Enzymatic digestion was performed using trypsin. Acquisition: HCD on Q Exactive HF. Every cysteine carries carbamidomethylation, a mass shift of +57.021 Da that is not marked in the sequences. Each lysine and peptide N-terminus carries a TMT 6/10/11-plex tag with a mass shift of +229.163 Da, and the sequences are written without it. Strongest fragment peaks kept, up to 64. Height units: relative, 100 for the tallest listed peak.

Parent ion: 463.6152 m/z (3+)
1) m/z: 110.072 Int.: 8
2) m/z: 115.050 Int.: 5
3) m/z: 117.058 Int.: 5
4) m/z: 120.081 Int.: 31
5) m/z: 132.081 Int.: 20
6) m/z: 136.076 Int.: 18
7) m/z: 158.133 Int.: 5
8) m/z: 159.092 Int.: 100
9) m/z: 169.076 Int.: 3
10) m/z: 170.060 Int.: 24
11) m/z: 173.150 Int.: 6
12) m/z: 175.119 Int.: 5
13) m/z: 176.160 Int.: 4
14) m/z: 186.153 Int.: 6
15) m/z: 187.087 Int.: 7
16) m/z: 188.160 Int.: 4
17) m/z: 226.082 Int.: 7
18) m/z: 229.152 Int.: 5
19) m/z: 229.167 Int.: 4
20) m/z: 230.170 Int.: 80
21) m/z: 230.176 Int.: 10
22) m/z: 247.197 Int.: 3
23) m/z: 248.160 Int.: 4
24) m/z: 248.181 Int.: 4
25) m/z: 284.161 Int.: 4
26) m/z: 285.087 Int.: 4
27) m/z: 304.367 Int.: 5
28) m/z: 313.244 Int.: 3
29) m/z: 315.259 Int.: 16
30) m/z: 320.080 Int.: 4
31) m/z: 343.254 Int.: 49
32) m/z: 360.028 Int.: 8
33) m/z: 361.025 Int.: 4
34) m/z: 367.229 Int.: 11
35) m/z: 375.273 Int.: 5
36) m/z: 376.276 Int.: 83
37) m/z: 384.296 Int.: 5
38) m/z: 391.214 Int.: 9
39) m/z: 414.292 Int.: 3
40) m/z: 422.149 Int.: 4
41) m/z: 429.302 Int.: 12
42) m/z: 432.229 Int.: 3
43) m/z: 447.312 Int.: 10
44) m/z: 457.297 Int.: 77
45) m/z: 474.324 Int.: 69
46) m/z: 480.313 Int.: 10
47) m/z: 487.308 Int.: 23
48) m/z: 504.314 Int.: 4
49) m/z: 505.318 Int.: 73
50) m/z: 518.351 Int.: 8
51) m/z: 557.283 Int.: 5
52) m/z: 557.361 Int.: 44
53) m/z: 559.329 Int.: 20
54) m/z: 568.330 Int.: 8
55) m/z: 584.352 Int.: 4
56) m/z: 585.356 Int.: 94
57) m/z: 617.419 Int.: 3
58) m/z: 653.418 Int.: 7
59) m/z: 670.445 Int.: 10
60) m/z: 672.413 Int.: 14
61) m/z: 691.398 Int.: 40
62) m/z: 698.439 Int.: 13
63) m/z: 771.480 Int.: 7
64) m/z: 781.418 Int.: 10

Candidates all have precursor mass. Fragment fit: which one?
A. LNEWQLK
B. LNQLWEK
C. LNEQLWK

The answer is B, LNQLWEK. Series b and y, matched ions: 4 for A, 7 for B and 3 for C.

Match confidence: very strong, 99%
Explained peaks:
159.092: W immonium
585.356: b3
376.276: y1
230.170: intact tag
457.297: b2
505.318: y2
343.254: b1
557.361: a3
691.398: y3
487.308: y2-H2O
315.259: a1
698.439: b4
429.302: a2
670.445: a4
568.330: b3-NH3